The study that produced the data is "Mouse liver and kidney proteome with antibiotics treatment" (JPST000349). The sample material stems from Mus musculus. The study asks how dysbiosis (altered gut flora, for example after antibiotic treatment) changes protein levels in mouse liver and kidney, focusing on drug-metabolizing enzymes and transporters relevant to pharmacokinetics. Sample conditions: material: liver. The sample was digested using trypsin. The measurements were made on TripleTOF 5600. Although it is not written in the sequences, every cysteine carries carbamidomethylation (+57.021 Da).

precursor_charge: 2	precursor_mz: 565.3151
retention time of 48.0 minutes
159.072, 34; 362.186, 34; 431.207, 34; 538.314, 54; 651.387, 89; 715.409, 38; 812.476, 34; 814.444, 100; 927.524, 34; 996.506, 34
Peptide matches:
#1 TTIYLSYLR [very likely]
Molecular formula: C53H84N12O15 | Theoretical neutral mass: 1128.6179 Da | Mass error: -2.0 ppm | Bond coverage: 3 of 8 | Source protein: ATP-binding cassette sub-family C member 6 (Abcc6, Q9R1S7) | Position in protein: 927-935 | Species: Mus musculus
Peak identities:
- y6, 814.44
- y5, 651.39
- y7, 927.52